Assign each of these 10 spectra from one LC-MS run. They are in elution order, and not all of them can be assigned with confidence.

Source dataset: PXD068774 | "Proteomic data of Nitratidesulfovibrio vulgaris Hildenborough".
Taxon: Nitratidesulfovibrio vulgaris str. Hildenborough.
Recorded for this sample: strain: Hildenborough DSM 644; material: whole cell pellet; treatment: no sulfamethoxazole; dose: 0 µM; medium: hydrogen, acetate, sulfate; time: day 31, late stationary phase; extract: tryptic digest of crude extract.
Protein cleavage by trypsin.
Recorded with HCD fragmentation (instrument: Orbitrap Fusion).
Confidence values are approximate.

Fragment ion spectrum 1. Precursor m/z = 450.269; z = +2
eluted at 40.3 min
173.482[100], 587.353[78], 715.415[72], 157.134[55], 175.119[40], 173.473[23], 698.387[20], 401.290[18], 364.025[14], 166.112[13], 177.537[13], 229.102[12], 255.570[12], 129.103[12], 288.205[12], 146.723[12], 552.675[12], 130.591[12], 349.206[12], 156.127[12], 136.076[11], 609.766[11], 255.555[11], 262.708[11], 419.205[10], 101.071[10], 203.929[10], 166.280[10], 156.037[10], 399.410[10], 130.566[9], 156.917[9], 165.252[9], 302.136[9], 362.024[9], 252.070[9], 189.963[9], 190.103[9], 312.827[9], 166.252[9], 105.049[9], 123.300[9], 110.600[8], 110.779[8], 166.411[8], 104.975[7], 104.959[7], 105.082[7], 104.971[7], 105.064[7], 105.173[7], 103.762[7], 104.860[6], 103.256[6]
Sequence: ALQGELIR - firm, 98%
Matched intensity: 37%
Protein's organism: Nitratidesulfovibrio vulgaris
Explained peaks: 587.353: y5+, 715.415: y6+, 157.134: a2+, 175.119: y1+, 698.387: y6-NH3+, 401.290: y3+, 288.205: y2+, 349.206: y6-H2O++, 101.071: imm(Q)

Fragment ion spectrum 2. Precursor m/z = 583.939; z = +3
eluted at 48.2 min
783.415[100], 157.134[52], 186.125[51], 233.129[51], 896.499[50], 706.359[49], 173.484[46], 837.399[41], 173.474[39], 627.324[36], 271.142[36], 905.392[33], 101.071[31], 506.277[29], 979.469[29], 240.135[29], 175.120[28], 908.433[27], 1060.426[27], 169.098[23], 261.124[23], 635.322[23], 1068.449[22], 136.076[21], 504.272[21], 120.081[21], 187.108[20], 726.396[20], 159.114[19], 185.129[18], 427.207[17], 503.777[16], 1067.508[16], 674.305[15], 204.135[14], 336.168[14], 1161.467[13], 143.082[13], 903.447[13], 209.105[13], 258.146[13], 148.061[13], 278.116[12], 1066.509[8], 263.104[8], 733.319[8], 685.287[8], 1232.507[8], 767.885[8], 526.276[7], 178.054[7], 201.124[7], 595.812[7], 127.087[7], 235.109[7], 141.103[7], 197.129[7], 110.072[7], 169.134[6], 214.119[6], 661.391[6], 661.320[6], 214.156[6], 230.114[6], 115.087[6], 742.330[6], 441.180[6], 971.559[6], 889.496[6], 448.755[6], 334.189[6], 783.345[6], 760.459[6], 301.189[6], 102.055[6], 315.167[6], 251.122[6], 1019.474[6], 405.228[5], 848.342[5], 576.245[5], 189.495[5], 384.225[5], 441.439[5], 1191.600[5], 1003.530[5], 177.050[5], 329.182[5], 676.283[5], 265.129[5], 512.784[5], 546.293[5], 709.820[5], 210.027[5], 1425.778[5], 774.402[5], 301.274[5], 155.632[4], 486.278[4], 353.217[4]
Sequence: ALPVHATPDDGRDGEAE - good, 90%
Matched intensity: 11%
Protein's organism: Nitratidesulfovibrio vulgaris
Explained peaks: 157.134: a2+, 1060.426: y10+, 185.129: b2+, 1161.467: y11+, 148.061: y1+, 733.319: y7+, 685.287: y13++, 1232.507: y12+, 110.072: imm(H), 783.345: y15++, 102.055: imm(E), 848.342: y8+, 676.283: y6+

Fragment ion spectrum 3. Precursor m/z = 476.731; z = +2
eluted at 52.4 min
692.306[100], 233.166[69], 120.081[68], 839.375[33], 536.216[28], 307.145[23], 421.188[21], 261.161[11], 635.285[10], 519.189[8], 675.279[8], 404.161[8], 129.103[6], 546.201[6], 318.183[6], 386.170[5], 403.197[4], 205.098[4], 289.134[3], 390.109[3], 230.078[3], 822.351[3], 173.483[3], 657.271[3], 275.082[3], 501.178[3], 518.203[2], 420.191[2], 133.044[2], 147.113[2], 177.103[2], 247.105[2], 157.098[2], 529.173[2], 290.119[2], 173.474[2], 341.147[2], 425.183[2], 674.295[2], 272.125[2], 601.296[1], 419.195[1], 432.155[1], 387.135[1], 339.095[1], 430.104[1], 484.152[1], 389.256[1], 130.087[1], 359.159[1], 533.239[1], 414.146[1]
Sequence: LFGVDNC[Carbamidomethyl]K - firm, 99%
Matched intensity: 92%
Protein's organism: Nitratidesulfovibrio vulgaris
Explained peaks: 692.306: y6+, 233.166: a2+, 120.081: imm(F), 839.375: y7+, 536.216: y4+, 307.145: y2+, 421.188: y3+, 261.161: b2+, 635.285: y5+, 519.189: y4-NH3+, 675.279: y6-NH3+, 404.161: y3-NH3+, 129.103: y1-H2O+, 318.183: b3+, 386.170: int. GVDN, 205.098: int. FG, 289.134: y2-H2O+, 390.109: int. DNC[Carbamidomethyl], 230.078: int. DN, 822.351: y7-NH3+, 275.082: int. NC[Carbamidomethyl], 518.203: y4-H2O+, 420.191: y7++, 133.044: imm(C(cam)), 147.113: y1+, 177.103: int. FG-CO, 157.098: int. GV, 290.119: y2-NH3+, 674.295: y6-H2O+, 272.125: int. GVD, 419.195: int. FGVD, 130.087: y1-NH3+

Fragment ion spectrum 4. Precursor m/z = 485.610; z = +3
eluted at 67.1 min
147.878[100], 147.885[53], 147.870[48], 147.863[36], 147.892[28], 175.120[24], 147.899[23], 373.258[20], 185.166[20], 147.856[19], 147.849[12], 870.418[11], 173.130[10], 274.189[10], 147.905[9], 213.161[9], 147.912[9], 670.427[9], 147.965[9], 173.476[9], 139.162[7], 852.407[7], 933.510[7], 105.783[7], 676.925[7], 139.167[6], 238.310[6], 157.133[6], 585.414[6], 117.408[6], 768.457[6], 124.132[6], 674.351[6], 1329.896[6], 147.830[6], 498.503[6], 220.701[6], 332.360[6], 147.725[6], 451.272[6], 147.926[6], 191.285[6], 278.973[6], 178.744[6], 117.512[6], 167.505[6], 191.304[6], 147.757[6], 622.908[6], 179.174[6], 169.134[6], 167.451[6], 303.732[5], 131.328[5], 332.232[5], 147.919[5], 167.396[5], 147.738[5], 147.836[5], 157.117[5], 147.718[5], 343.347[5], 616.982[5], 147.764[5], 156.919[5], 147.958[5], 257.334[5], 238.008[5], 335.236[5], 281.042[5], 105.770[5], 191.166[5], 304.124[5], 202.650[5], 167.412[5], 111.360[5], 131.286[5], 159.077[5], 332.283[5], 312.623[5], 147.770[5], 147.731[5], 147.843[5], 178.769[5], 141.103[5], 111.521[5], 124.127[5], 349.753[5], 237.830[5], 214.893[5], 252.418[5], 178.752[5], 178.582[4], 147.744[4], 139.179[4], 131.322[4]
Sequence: IVTHATC[Carbamidomethyl]SVLVVR - good, 90%
Matched intensity: 13%
Protein's organism: Nitratidesulfovibrio vulgaris
Explained peaks: 175.120: y1+, 373.258: y3+, 185.166: a2+, 870.418: b8+, 274.189: y2+, 213.161: b2+, 852.407: b8-H2O+, 585.414: y5+, 451.272: b4+

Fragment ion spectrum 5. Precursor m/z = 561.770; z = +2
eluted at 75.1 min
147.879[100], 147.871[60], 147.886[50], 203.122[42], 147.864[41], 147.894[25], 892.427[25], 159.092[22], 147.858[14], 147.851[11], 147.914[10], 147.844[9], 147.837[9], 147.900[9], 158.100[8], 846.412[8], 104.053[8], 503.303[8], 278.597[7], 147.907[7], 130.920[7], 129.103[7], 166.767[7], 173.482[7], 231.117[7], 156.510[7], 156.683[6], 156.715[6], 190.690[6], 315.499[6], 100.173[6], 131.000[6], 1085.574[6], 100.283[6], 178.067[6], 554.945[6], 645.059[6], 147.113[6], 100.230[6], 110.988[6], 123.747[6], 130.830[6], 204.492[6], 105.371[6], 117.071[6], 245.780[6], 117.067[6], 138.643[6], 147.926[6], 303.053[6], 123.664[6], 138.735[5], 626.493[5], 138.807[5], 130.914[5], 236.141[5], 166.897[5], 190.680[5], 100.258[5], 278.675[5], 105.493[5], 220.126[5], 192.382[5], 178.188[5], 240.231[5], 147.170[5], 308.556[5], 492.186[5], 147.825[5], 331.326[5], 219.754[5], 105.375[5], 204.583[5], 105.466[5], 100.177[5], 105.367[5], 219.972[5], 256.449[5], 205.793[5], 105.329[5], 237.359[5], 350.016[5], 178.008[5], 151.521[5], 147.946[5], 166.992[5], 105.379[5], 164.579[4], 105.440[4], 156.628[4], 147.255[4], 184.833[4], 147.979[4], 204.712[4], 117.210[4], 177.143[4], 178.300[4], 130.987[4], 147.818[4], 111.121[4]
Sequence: MVEMEGWLK - fair, 80%
Explained peaks: 203.122: a2+, 892.427: y7+, 159.092: imm(W), 104.053: imm(M), 503.303: y4+, 129.103: y1-H2O+, 231.117: b2+, 147.113: y1+

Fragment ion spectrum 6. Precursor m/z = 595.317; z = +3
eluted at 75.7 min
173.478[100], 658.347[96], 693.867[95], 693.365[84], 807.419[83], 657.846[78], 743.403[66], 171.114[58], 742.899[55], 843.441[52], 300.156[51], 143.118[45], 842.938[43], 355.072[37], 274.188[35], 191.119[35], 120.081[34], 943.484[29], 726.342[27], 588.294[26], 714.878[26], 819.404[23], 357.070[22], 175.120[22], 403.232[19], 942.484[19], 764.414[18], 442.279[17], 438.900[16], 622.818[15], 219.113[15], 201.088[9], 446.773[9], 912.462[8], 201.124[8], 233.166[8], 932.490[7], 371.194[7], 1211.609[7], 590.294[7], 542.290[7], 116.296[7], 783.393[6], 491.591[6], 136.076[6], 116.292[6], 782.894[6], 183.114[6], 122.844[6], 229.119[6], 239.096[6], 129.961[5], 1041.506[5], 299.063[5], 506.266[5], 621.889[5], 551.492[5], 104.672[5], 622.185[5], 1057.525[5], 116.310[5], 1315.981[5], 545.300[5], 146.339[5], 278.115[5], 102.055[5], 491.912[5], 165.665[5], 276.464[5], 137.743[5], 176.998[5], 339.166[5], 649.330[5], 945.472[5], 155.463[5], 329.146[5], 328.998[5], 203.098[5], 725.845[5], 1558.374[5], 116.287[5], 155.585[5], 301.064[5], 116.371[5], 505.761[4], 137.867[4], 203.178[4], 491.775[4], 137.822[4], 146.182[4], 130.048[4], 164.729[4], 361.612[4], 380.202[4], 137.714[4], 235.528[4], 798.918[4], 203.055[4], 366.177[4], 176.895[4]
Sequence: VAEVAPERIPGFDEVR - firm, 99%
Matched intensity: 56%
Protein's organism: Nitratidesulfovibrio vulgaris
Explained peaks: 658.347: y11++ isotope, 693.867: y12++ isotope, 693.365: y12++, 807.419: y14++, 657.846: y11++, 743.403: y13++ isotope, 171.114: b2+, 742.899: y13++, 843.441: y15++ isotope, 300.156: b3+, 143.118: a2+, 842.938: y15++, 274.188: y2+, 120.081: imm(F), 819.404: y7+, 175.120: y1+, 403.232: y3+, 932.490: y8+, 371.194: int. AEVA, 102.055: imm(E), 649.330: y11-NH3++

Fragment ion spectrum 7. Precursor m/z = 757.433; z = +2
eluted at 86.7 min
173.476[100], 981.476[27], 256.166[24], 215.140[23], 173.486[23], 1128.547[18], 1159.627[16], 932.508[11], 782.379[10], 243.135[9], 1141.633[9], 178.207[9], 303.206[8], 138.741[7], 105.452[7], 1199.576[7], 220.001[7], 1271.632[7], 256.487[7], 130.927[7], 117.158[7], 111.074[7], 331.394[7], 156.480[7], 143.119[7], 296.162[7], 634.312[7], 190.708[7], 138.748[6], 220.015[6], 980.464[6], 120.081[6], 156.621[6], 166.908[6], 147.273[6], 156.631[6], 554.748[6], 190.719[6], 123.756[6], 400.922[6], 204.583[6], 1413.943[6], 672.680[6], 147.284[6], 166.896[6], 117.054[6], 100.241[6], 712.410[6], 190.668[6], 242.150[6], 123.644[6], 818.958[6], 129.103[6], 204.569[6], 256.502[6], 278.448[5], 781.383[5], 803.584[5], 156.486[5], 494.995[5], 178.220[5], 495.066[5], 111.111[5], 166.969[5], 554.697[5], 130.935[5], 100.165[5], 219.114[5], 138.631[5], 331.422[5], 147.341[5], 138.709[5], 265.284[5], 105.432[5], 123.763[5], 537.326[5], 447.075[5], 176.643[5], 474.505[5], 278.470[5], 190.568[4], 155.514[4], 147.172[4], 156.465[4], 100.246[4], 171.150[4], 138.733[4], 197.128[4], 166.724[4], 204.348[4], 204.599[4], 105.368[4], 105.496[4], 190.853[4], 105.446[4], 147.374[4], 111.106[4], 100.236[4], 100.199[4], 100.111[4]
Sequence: GVVVNIEQTVQSIK - tentative, 60%
Explained peaks: 256.166: b3+, 1159.627: y10+, 932.508: y8+, 1141.633: y10-H2O+, 129.103: a2+

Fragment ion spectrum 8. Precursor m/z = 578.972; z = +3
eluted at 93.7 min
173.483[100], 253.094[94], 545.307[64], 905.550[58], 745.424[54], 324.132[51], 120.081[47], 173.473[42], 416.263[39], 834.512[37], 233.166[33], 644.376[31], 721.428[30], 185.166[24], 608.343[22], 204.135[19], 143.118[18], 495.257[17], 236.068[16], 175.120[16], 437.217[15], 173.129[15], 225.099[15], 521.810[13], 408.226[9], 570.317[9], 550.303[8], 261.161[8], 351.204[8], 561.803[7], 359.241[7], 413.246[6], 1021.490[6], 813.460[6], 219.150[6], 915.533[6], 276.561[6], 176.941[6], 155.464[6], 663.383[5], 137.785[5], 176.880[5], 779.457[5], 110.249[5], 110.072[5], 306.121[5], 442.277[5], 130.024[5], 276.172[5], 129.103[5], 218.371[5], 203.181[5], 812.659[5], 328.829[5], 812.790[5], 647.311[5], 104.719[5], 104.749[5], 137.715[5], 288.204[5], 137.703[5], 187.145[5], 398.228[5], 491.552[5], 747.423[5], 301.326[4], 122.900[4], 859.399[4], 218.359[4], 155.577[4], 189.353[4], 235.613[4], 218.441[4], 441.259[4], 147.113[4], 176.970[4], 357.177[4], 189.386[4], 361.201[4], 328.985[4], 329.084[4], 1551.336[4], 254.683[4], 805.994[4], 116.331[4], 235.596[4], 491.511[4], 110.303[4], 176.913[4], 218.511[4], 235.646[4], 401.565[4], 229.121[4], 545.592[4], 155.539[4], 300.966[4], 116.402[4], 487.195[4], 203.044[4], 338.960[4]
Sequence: LFEGSASGAGLTVEGALR - firm, 99%
Matched intensity: 26%
Protein's organism: Nitratidesulfovibrio vulgaris
Explained peaks: 545.307: y5+, 745.424: y7+, 120.081: imm(F), 416.263: y4+, 233.166: a2+, 644.376: y6+, 175.120: y1+, 261.161: b2+, 359.241: y3+, 915.533: y9+, 288.204: y2+, 859.399: b10-H2O+, 357.177: int. VEGA
Probably mixed in: DHALLISGFGK (2+, m/z 579.32): 147.113: y1+, 204.135: y2+, 253.094: b2+, 324.132: b3+, 351.204: y3+, 408.226: y4+, 437.217: b4+, 495.257: y5+, 550.303: b5+, 608.343: y6+, 663.383: b6+, 721.428: y7+, 834.512: y8+, 905.550: y9+

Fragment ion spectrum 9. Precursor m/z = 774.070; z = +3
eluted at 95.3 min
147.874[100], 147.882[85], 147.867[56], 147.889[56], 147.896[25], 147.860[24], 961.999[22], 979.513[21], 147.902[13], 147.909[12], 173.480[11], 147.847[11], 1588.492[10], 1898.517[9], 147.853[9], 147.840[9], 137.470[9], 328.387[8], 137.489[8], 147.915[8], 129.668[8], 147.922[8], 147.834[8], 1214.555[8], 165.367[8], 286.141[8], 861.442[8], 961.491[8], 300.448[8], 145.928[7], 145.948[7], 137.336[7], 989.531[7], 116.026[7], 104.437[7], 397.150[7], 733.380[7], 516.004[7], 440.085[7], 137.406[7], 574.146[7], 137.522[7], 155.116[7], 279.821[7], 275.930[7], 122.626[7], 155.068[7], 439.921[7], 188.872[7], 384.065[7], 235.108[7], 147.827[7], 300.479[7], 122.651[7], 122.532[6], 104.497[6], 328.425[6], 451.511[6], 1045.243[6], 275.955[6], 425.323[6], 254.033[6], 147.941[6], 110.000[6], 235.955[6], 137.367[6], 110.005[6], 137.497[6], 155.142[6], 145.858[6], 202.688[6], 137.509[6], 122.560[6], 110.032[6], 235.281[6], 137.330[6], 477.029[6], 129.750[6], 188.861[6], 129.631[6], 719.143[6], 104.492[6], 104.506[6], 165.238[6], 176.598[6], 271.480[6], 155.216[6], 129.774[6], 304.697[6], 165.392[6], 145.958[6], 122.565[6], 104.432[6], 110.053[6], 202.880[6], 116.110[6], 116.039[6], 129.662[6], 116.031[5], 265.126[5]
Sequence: EGVISIEQDIEKPESSAIFTK - tentative, 60%
Explained peaks: 979.513: y9+, 286.141: b3+, 861.442: y15++, 961.491: y17++

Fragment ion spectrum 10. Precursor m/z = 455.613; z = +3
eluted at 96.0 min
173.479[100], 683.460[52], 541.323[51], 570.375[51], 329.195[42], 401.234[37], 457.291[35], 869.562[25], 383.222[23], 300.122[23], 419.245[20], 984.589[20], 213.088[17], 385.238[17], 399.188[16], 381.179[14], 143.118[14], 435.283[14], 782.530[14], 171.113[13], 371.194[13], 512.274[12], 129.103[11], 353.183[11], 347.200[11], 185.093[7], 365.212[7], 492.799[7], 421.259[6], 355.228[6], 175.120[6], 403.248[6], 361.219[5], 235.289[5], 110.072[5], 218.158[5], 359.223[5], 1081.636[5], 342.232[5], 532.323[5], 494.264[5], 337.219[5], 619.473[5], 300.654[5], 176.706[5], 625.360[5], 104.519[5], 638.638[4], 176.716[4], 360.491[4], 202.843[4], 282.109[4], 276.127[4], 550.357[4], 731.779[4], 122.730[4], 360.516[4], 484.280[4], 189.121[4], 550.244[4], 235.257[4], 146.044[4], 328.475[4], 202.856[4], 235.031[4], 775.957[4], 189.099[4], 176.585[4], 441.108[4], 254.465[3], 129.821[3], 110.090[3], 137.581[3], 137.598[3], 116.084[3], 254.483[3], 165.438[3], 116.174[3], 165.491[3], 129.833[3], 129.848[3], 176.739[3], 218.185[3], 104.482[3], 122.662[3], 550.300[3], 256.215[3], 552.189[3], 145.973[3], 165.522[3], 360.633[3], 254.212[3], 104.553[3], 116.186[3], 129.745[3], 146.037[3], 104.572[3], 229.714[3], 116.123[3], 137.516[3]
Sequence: IGIPDSVLLKPGR - firm, 99%
Matched intensity: 45%
Protein's organism: Nitratidesulfovibrio vulgaris
Explained peaks: 683.460: y6+, 541.323: y10++, 570.375: y5+, 329.195: y3+, 457.291: y4+, 869.562: y8+, 300.122: int. PDS, 984.589: y9+, 399.188: int. PDSV, 143.118: a2+, 435.283: y8++, 782.530: y7+, 171.113: b2+, 512.274: int. PDSVL, 492.799: y9++, 175.120: y1+, 361.219: y10+++, 1081.636: y10+, 342.232: y6++, 532.323: y10-H2O++, 625.360: int. PDSVLL, 282.109: int. PDS-H2O, 484.280: y9-NH3++